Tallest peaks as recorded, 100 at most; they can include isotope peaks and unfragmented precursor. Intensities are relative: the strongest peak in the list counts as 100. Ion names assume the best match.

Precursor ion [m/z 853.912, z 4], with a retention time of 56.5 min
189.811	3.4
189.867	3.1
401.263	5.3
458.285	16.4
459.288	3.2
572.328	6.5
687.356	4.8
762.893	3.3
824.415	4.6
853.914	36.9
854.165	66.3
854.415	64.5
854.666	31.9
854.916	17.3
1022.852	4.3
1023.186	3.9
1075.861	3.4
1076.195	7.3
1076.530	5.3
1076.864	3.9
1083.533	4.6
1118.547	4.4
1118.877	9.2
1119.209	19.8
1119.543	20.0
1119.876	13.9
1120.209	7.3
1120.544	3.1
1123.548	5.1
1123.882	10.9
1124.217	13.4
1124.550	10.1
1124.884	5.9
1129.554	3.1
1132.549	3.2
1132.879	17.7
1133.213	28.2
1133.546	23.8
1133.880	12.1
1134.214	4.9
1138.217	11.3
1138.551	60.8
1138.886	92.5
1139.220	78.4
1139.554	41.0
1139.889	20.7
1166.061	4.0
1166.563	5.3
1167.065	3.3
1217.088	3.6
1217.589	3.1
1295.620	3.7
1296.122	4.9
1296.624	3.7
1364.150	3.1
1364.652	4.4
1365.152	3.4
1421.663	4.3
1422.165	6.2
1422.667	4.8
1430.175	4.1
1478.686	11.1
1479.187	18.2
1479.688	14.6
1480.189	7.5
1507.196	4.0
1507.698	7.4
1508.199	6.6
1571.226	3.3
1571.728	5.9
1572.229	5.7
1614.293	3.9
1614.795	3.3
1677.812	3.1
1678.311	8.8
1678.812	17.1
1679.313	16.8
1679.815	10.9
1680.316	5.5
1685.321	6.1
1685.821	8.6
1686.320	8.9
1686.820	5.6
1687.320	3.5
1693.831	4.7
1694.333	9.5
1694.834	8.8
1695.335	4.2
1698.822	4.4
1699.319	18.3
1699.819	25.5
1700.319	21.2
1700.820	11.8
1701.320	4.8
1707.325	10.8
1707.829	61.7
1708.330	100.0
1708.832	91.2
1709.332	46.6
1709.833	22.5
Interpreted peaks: z19++ (1166.061), z22++ +SAT (1295.620), z23++ +H (1364.150), z24++ +D (1421.663), z25++ +N (1478.686), z26++ +G (1507.196), z27++ +Q (1571.226), c3 +RVQ (401.263), c4 +G (458.285), c5 +N (572.328), c6 +D (687.356), c7 +H (824.415), c10 +SAT (1083.533), c13++ +RER (762.893), c28+++ (1075.861), p++++ (853.914), p+++ (1138.217), c4 13C (459.288), p++++ 13C (854.165), p++++ 13C2 (854.415), p++++ 13C3 (854.666), c28+++ 13C (1076.195), c28+++ 13C2 (1076.530), c28+++ 13C3 (1076.864), z19++ 13C (1166.563), z19++ 13C2 (1167.065), z22++ 13C (1296.122), z22++ 13C2 (1296.624), z23++ 13C (1364.652), z23++ 13C2 (1365.152), z24++ 13C (1422.165), z24++ 13C2 (1422.667), z25++ 13C (1479.187), z25++ 13C2 (1479.688), z25++ 13C3 (1480.189), z26++ 13C (1507.698), z26++ 13C2 (1508.199), z27++ 13C (1571.728), z27++ 13C2 (1572.229)
Peptide candidates:
1) RVQGNDHSATRERRLDYQEGPPGVEISC(+57.02)W	confident
PTMs: carbamidomethylation on C28
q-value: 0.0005
From protein: Inter-alpha-trypsin inhibitor heavy chain H4 (ITIH4, Q14624)
Residues: 898-926
Residues whose order the peaks leave open: R1-V2, S8-T10, R11-R13, R14-C28

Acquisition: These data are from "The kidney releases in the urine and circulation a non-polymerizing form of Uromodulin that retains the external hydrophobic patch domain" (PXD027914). Sample: Homo sapiens. Experimental condition: method: Orbitrap Fusion Lumos, chymotrypsin digest, EThcD. The proteins had been digested by chymotrypsin. Spectra were acquired by EThcD fragmentation.